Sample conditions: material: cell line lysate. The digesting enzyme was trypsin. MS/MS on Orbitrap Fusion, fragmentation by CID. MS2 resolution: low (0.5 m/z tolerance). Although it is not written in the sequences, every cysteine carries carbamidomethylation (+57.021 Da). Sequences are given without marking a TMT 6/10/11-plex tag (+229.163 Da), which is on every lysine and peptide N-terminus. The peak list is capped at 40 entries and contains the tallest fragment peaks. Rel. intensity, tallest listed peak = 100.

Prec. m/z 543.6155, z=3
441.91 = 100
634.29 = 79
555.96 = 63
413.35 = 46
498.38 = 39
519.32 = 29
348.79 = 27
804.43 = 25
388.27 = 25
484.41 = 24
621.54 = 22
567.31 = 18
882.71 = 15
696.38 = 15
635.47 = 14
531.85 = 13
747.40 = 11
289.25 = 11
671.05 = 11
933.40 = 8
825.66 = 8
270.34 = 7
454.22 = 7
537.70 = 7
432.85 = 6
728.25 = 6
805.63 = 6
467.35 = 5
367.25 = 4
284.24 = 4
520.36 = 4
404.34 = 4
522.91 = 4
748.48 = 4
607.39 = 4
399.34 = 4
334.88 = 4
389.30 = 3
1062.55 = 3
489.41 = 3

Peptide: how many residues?
Peptide length = 12 residues.

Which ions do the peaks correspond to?
289.25: y2+, 388.27: y3+, 519.32: y4+, 634.29: y5+, 747.40: y6+, 804.43: y7+, 933.40: y8+, 467.35: y8++, 1062.55: y9+, 531.85: y9++, 367.25: b1+, 454.22: b2+, 567.31: b3+, 284.24: b3++, 696.38: b4+, 348.79: b4++, 413.35: b5++, 441.91: b6++, 498.38: b7++, 555.96: b8++, 621.54: b9++, 671.05: b10++, 522.91: y9-H2O++, 432.85: b6-H2O++, 489.41: b7-H2O++, 537.70: parent-H2O+++, 389.30: y3+ iso1, 520.36: y4+ iso1, 635.47: y5+ iso1, 748.48: y6+ iso1

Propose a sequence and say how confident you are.
HSLEEGLDMVNR
Probability: 0.99

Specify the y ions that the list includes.
y2, y3, y4, y5, y6, y7, y8 and y9.

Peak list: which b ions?
b1, b2, b3, b4, b5, b6, b7, b8, b9 and b10.

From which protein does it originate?
PABIR family member 2 (PABIR2, Q7Z309), residues 57 to 68.